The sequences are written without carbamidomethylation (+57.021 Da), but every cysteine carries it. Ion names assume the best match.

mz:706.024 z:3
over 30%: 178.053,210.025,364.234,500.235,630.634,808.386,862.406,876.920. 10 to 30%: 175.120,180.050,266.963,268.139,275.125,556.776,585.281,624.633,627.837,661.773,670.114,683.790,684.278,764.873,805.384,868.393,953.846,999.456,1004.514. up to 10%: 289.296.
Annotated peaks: 175.120 -> y1, 805.384 -> y8, 862.406 -> y9, 999.456 -> y10, 500.235 -> y10²⁺, 556.776 -> y11²⁺, 764.873 -> y15²⁺, 808.386 -> y16²⁺, 876.920 -> y17²⁺, 630.634 -> y18³⁺, 364.234 -> b3, 1004.514 -> b9, 627.837 -> b11²⁺, 868.393 -> y17-NH3²⁺, 275.125 -> internal HH
Possible identities:
* ILHHSVTSEIHGGGGGQHHR	highly likely
Formula: C89H138N34O27 | Monoisotopic mass: 2115.0471 Da | Bonds covered: 9 of 19 | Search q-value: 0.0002 | Neutral mass: 2115.050 Da | Order not fixed by the main ion series: V6-E9, G13-H19

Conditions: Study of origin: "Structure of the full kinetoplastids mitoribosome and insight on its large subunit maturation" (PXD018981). The study's record names Leishmania tarentolae and Trypanosoma cruzi cruzi. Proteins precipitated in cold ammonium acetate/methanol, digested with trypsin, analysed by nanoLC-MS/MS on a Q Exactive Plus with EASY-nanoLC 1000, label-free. Protease: trypsin.